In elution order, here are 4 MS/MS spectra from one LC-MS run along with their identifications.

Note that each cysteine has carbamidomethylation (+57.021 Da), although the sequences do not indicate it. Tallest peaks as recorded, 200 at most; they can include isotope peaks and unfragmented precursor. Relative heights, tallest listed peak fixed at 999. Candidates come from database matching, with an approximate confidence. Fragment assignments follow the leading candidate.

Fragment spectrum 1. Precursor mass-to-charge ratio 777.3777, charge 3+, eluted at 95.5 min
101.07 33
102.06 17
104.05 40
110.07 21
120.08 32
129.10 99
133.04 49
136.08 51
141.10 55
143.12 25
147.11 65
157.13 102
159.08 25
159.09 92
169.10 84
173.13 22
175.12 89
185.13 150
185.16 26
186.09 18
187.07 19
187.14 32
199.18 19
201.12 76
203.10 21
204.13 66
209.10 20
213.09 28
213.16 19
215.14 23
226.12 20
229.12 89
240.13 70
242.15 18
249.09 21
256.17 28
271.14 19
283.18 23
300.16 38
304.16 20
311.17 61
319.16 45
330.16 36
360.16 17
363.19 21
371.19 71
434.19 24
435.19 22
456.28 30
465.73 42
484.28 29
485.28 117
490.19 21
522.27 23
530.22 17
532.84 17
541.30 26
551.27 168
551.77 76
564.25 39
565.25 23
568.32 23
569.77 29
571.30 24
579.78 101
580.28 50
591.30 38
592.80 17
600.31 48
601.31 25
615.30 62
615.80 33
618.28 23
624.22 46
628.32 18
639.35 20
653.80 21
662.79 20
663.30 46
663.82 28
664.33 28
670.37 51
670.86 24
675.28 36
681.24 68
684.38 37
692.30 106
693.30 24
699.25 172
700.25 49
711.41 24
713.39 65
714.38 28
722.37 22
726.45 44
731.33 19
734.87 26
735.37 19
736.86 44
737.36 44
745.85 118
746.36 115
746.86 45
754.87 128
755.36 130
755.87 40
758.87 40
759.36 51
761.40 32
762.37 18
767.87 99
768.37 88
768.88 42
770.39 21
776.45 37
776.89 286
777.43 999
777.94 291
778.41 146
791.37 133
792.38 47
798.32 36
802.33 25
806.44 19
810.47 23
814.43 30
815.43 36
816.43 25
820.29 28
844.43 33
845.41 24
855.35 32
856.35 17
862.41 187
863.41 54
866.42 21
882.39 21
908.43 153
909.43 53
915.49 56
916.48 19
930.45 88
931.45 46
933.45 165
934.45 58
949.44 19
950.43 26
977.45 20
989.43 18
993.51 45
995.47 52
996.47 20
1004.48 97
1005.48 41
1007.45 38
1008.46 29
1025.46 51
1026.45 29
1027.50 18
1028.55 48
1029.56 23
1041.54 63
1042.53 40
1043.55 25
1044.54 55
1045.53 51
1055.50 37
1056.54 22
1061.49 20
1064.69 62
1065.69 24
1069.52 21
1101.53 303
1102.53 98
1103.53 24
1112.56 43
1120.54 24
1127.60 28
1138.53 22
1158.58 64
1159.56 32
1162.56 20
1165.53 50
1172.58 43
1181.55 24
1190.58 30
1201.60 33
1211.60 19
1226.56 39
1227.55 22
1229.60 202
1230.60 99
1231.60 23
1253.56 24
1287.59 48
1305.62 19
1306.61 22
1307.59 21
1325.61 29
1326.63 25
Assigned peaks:
ion	m/z
y1 +R	175.12
y2 +E	304.16
y4 +EM	564.25
y5 +Q	692.30
y6 +V	791.37
y7 +A	862.41
y8 +A	933.45
y9 +A	1004.48
y10 +P	1101.53
y10++	551.27
y11 +A	1172.58
y12 +D	1287.59
b5	571.30
b6 +L	684.38
b7 +M	815.43
b8 +D	930.45
b8++	465.73
b9 +I	1043.55
b9++	522.27
b10 +D	1158.58
b10++	579.78
b11 +A	1229.60
b11++	615.30
b12 +P	1326.63
b12++	663.82
b14++ +AA	734.87
b15++ +A	770.39
y3-H2O++	209.10
y5-NH3	675.28
b11-H2O	1211.60
b20-H2O++	1069.52
a11	1201.60
internal APA	240.13
internal AAV	242.15
internal IDA	300.16
internal APAA	311.17
internal LMD	360.16
Q immonium	101.07
E immonium	102.06
M immonium	104.05
H immonium	110.07
Y immonium	136.08
y10++ isotope	551.77
y4 isotope	565.25
b10++ isotope	580.28
b11++ isotope	615.80
y5 isotope	693.30
b14++ isotope	735.37
y6 isotope	792.38
b7 isotope	816.43
y7 isotope	863.41
b8 isotope	931.45
y8 isotope	934.45
y9 isotope	1005.48
y10 isotope	1102.53
y10 2nd isotope	1103.53
b11 isotope	1230.60
b11 2nd isotope	1231.60
Best hit: KAHYALMDIDAPAAAVQEMER
Posterior probability: 99%
Close rivals: none
Modified residues: none

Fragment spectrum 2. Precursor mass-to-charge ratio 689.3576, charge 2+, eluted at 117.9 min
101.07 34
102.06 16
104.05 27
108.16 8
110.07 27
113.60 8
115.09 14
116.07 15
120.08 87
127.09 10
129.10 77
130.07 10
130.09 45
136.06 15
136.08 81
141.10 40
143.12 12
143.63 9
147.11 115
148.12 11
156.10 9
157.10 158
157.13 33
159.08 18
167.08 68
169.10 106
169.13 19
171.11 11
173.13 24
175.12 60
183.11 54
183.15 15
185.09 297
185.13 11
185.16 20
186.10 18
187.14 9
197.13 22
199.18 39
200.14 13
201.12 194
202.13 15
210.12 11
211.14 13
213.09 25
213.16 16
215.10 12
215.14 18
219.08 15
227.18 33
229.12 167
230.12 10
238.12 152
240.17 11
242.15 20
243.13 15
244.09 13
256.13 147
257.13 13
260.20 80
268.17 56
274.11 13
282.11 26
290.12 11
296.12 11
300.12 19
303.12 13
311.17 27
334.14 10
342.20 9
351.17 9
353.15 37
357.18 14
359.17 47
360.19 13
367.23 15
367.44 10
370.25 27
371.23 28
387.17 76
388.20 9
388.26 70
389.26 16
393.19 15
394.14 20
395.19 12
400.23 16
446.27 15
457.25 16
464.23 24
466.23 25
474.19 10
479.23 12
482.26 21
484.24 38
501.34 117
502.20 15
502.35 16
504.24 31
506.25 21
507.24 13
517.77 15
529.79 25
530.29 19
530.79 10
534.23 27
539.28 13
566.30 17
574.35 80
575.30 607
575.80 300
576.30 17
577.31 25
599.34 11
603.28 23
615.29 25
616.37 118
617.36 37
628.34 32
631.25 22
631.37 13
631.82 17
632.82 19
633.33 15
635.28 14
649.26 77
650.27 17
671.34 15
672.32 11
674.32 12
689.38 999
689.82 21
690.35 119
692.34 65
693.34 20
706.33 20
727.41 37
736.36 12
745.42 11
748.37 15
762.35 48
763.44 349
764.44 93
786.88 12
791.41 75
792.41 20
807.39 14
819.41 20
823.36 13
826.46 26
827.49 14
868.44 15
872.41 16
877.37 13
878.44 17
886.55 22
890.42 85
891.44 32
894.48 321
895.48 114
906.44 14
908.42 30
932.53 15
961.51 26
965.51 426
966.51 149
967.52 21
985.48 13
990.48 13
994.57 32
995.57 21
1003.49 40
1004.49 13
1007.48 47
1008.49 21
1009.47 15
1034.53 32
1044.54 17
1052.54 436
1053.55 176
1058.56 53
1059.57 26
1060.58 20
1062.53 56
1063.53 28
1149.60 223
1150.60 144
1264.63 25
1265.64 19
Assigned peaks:
ion	m/z
y1 +K	147.11
y2 +I	260.20
y3 +Q	388.26
y4 +I	501.34
y5 +D	616.37
y6 +F	763.44
y7 +M	894.48
y8 +A	965.51
y9 +S	1052.54
y10 +P	1149.60
y10++	575.30
y11 +D	1264.63
y11++	632.82
b2 +LD	229.12
b5 +PSA	484.24
b6 +M	615.29
b7 +F	762.35
b8 +D	877.37
y1-H2O	129.10
y1-NH3	130.09
y3-H2O	370.25
y3-NH3	371.23
y5-NH3	599.34
y6-H2O	745.42
y9-H2O	1034.53
y9-H2O++	517.77
y10-H2O++	566.30
b4-H2O	395.19
b5-H2O	466.23
a2	201.12
internal PS-CO	157.10
internal SA	159.08
internal PS-H2O	167.08
internal PS	185.09
internal DP	213.09
internal PSA-H2O	238.12
internal IQ	242.15
internal PSA	256.13
internal DPS-H2O	282.11
internal SAM	290.12
internal DPS	300.12
internal DIQ	357.18
internal PSAM	387.17
internal MFD	394.14
internal FDIQ	504.24
internal PSAMFD	649.26
Q immonium	101.07
M immonium	104.05
F immonium	120.08
y1 isotope	148.12
internal PS isotope	186.10
a2 isotope	202.13
b2 isotope	230.12
internal PSA isotope	257.13
y3 isotope	389.26
y4 isotope	502.35
y10++ isotope	575.80
y10++ 2nd isotope	576.30
y11++ isotope	633.33
internal PSAMFD isotope	650.27
y6 isotope	764.44
y7 isotope	895.48
y8 isotope	966.51
y8 2nd isotope	967.52
y9 isotope	1053.55
y10 isotope	1150.60
y11 isotope	1265.64
Best hit: LDPSAMFDIQIK
Posterior probability: 99%
Close rivals: none
Modified residues: none

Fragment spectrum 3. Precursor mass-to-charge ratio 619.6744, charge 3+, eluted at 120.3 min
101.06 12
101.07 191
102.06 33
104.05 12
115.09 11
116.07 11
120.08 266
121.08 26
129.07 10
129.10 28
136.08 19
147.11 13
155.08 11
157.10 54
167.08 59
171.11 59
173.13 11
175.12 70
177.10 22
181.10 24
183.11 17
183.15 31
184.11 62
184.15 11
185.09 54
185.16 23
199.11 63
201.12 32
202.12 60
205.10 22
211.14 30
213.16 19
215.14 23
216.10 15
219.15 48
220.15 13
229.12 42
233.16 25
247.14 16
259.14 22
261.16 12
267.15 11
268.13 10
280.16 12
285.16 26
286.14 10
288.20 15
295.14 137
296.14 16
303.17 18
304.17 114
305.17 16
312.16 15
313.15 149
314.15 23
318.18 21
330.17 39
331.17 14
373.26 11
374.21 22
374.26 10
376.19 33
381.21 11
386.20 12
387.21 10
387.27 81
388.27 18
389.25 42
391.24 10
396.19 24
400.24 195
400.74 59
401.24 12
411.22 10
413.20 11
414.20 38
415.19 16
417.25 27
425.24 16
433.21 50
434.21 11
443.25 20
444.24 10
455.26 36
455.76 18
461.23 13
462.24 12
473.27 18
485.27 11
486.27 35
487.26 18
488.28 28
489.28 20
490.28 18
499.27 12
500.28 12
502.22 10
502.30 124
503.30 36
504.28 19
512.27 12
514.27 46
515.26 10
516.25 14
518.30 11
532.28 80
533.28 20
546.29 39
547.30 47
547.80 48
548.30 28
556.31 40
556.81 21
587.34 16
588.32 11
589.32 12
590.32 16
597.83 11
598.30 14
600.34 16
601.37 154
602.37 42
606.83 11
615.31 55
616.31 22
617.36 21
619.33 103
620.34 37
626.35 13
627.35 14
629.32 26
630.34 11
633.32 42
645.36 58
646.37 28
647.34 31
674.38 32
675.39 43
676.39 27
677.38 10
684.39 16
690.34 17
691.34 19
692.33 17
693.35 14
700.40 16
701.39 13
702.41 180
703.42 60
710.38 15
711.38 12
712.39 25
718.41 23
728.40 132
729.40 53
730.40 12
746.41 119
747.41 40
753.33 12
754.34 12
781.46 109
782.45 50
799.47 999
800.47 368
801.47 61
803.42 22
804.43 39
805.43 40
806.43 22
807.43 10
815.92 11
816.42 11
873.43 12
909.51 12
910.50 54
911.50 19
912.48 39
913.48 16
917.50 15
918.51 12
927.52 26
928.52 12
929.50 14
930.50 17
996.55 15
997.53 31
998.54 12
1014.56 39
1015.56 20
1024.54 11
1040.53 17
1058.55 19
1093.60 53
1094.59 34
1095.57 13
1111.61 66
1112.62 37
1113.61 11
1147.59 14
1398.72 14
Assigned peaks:
ion	m/z
y1 +R	175.12
y2 +L	288.20
y3 +V	387.27
y4 +D	502.30
y5 +V	601.37
y6 +T	702.41
y7 +P	799.47
y7++	400.24
y8 +Q	927.52
y9 +S	1014.56
y10 +P	1111.61
y10++	556.31
y11++ +T	606.83
b2 +VG	157.10
b3 +F	304.17
b4 +L	417.25
b5 +D	532.28
b6 +L	645.36
b7 +T	746.41
b9 +PS	930.50
b10 +Q	1058.55
y4-NH3	485.27
y7-H2O	781.46
y8-H2O	909.51
y8-NH3	910.50
y8-H2O++	455.26
y9-H2O	996.55
y9-NH3	997.53
y9-NH3++	499.27
y10-H2O	1093.60
y10-NH3	1094.59
y10-H2O++	547.30
y10-NH3++	547.80
y11-H2O++	597.83
b5-H2O	514.27
b6-H2O	627.35
b7-H2O	728.40
b9-H2O	912.48
b10-H2O	1040.53
a2	129.10
a4	389.25
a5	504.28
a7	718.41
internal PS-H2O	167.08
internal TP-CO	171.11
internal TV-CO	173.13
internal GF-CO	177.10
internal TP-H2O	181.10
internal TV-H2O	183.11
internal PS	185.09
internal VL-CO	185.16
internal TP	199.11
internal TV	201.12
internal GF	205.10
internal VL	213.16
internal LT	215.14
internal SQ	216.10
internal LD	229.12
internal FL-CO	233.16
internal FL	261.16
internal TPS-H2O	268.13
internal TPS	286.14
internal PSQ-H2O	295.14
internal DLT-H2O	312.16
internal PSQ	313.15
internal GFL	318.18
internal DLT	330.17
internal FLD	376.19
internal PTVD	413.20
internal TPSQ	414.20
internal GFLD	433.21
internal PTVDV	512.27
Q immonium	101.07
F immonium	120.08
F immonium isotope	121.08
internal PSQ-H2O isotope	296.14
b3 isotope	305.17
internal PSQ isotope	314.15
internal DLT isotope	331.17
y3 isotope	388.27
y7++ isotope	400.74
y7++ 2nd isotope	401.24
internal GFLD isotope	434.21
y8-H2O++ isotope	455.76
y4 isotope	503.30
b5 isotope	533.28
y10-NH3++ isotope	548.30
y10++ isotope	556.81
y5 isotope	602.37
b6 isotope	646.37
y6 isotope	703.42
b7-H2O isotope	729.40
b7-H2O 2nd isotope	730.40
b7 isotope	747.41
y7 isotope	800.47
y7 2nd isotope	801.47
y8-NH3 isotope	911.50
b9-H2O isotope	913.48
y8 isotope	928.52
y9-NH3 isotope	998.54
y9 isotope	1015.56
Best hit: VGFLDLTPSQPTVDVLR
Posterior probability: 99%
Close rivals: none
Modified residues: none

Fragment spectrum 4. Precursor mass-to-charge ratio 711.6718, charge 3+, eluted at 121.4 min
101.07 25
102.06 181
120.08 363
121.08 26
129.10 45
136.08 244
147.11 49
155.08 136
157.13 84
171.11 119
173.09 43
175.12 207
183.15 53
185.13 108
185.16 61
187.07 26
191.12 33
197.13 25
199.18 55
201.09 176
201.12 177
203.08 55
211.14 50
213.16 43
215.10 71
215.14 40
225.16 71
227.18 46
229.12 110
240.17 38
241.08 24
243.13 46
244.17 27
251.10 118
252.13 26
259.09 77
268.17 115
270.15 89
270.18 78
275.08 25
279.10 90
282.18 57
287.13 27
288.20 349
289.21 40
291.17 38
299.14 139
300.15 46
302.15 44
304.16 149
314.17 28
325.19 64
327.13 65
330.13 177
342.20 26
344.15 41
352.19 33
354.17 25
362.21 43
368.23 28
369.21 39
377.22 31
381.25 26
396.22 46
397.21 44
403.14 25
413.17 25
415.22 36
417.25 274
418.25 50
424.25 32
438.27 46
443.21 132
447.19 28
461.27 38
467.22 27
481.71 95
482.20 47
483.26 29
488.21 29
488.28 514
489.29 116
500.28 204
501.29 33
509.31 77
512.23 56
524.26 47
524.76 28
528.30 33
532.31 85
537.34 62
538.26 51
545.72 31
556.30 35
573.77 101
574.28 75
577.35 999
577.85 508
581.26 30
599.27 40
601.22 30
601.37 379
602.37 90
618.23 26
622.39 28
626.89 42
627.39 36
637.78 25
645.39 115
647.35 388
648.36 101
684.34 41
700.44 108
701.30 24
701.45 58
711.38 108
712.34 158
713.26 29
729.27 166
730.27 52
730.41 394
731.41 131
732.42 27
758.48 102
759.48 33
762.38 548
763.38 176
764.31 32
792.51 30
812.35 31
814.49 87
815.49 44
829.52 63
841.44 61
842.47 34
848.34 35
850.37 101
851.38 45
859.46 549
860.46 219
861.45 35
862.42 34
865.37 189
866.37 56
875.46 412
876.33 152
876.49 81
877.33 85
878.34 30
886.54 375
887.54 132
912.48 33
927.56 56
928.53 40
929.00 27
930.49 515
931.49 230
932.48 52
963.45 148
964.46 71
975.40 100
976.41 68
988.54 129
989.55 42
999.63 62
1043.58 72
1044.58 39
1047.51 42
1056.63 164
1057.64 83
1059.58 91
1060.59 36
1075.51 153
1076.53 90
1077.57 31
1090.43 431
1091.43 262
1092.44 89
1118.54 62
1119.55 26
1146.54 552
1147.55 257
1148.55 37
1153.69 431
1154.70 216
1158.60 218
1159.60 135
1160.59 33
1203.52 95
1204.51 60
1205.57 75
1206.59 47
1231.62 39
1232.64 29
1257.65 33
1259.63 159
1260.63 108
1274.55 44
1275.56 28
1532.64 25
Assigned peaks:
ion	m/z
y1 +R	175.12
y2 +E	304.16
y3 +I	417.25
y4 +A	488.28
y5 +L	601.37
y6 +E	730.41
y7 +E	859.46
y8 +A	930.49
y9 +I	1043.58
y10 +D	1158.60
b2 +YY	327.13
b6	729.27
b7 +F	876.33
b8 +V	975.40
b9 +D	1090.43
b10 +I	1203.52
b11 +A	1274.55
b13 +EE	1532.64
y2-NH3	287.13
y7-H2O	841.44
y8-H2O	912.48
a2	299.14
a7	848.34
internal GGC	275.08
internal IAE	314.17
internal AEE	330.13
internal GGCQ	403.14
internal IAEE	443.21
Q immonium	101.07
E immonium	102.06
F immonium	120.08
Y immonium	136.08
F immonium isotope	121.08
y3 isotope	418.25
y4 isotope	489.29
y5 isotope	602.37
b6 isotope	730.27
y6 isotope	731.41
y6 2nd isotope	732.42
y7 isotope	860.46
y8 isotope	931.49
b8 isotope	976.41
y9 isotope	1044.58
b9 isotope	1091.43
b9 2nd isotope	1092.44
y10 isotope	1159.60
b10 isotope	1204.51
b11 isotope	1275.56
Best hit: YYGGCQFVDIAEELAIER
Posterior probability: 99%
Close rivals: none
Modified residues: only the fixed ones
Probable second peptide in the scan: IGVPGIGAIIAVASGK (2+), giving y1 147.11, b2 171.11, b3 270.18, y3 291.17, y4 362.21, b5 424.25, y5 461.27, y6 532.31, b6 537.34, y7 645.39, y8 758.48, y9 829.52, y10 886.54, y13 1153.69

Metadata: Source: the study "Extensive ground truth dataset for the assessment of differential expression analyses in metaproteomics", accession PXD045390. The digest was prepared with trypsin. Acquisition: HCD on Orbitrap Exploris 480.